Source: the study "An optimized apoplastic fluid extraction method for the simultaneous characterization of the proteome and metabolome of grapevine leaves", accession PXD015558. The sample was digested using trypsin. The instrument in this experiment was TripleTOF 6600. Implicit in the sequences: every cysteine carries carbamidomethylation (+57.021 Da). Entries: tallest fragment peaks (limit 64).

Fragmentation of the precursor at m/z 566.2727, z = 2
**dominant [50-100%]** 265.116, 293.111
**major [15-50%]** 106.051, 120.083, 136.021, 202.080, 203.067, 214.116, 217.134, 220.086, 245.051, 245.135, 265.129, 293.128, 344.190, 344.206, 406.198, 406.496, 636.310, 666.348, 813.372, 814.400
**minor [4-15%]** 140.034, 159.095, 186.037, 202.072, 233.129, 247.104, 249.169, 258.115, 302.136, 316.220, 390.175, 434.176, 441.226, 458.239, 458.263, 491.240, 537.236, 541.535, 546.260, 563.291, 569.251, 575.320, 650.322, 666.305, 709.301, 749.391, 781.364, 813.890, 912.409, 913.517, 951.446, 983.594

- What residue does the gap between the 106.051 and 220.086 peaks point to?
  Here the gap is 114.035, a match for asparagine (N) with its residue mass of 114.043.

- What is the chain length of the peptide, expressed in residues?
  9 residues.

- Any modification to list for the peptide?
  None.

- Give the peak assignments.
  - 106.051: y1 +S
- 220.086: y2 +N
- 563.291: y5 +PFV
- 293.111: b2 +YE
- 406.198: b3 +I
- 569.251: b4 +Y
- 666.305: b5 +P
- 813.372: b6 +F
- 912.409: b7 +V
- 202.080: y2-H2O
- 203.067: y2-NH3
- 302.136: y3-NH3
- 546.260: y5-NH3
- 709.301: y6-NH3
- 951.446: y8-NH3
- 265.116: a2
- 214.116: internal VN
- 344.190: internal PFV
- 458.239: internal PFVN
- 120.083: Imm-F

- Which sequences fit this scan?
  YEIYPFVNS [very high]

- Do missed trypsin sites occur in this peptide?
  No site was missed.